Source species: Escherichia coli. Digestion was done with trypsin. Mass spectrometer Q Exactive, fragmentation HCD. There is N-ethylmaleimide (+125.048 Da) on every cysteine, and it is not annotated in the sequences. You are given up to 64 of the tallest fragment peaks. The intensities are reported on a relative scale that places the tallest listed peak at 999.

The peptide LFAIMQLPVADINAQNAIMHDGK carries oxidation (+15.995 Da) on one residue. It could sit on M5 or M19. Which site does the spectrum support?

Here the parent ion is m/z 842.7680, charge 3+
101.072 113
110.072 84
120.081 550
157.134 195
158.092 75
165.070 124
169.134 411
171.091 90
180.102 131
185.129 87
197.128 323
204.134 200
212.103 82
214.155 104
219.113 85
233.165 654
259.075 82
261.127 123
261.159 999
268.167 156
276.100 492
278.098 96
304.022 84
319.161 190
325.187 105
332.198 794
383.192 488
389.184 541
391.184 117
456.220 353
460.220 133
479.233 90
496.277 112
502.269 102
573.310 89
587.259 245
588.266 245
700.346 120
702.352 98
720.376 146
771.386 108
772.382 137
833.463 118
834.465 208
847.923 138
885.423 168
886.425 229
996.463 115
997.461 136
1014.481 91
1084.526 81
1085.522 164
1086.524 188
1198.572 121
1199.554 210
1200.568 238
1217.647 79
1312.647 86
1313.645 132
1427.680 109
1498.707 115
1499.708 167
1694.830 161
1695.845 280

The modified site is M5, giving LFAIM(+15.99)QLPVADINAQNAIMHDGK. The ions y5 at 587.259, b6 at 720.376 and y8 at 885.423 fit M5 and not M19.

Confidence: almost certain, 99%
Interpreted peaks: 261.16 [b2] | 332.20 [b3] | 233.17 [a2] | 120.08 [Imm-F] | 389.18 [internal-IM(+15.99)Q] | 383.19 [internal-PVAD] | 456.22 [y4] | 587.26 [y5] | 204.13 [y2] | 319.16 [y3] | 885.42 [y8] | 268.17 [internal-PVA] | 720.38 [b6] | 997.46 [y9-17 iso1] | 460.22 [internal-AIM(+15.99)Q] | 1198.57 [y11] | 700.35 [y6] | 833.46 [b7] | 996.46 [y9-17] | 101.07 [Imm-Q] | 496.28 [internal-PVADI] | 771.39 [y7] | 502.27 [internal-IM(+15.99)QL] | 702.35 [b6-18] | 479.23 [internal-FAIM(+15.99)] | 110.07 [Imm-H] | 1084.53 [y10]